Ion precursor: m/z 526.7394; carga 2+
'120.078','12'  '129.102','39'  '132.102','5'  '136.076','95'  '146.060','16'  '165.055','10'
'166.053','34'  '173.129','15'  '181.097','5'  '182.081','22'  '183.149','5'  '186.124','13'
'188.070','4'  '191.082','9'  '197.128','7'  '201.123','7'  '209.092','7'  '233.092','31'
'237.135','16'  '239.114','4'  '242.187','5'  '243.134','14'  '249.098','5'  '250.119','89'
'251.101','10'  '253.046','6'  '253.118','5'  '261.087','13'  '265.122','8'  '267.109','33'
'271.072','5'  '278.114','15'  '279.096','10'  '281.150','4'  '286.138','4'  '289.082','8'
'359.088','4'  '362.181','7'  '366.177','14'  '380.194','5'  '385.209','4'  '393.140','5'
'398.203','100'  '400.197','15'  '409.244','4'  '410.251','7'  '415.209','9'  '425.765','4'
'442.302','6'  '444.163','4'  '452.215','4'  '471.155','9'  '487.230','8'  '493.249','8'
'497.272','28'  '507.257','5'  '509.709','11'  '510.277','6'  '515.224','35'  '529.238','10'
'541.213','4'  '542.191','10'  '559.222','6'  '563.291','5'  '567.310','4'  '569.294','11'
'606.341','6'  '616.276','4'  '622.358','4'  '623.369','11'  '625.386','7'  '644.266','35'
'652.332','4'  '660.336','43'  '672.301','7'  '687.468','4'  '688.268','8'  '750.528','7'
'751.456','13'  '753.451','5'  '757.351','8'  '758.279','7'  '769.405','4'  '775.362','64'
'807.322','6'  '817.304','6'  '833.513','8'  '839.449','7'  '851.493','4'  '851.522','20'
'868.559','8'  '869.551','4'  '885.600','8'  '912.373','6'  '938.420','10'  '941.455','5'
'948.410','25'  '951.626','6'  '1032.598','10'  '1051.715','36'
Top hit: NYDYVHEL
Chance of being right: 99%
Alternative assignments: none
PTMs: none | Formula: C48H65N11O16 | Calculated mass: 1051.4611 Da | Mass error: +3.0 ppm | Matched intensity: 42% | Bond coverage: 6 of 7 | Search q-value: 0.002 | Organism: Homo sapiens | Observed mass: 1051.464 Da
Peak annotations:
132.102 → y1
136.076 → imm. Y
243.134 → y2-H2O
250.119 → a2
261.087 → b2-NH3
278.114 → b2
366.177 → VHE internal
380.194 → y3-H2O
393.140 → b3
398.203 → y3
400.197 → YVH internal
497.272 → y4
515.224 → DYVH internal
529.238 → YVHE internal
660.336 → y5
757.351 → y6-H2O
775.362 → y6
938.420 → y7

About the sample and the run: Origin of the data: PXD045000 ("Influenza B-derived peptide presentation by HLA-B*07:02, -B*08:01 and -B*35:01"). The sample was sourced from Homo sapiens. Digestion enzyme: none used. Instrument for these spectra: Q Exactive.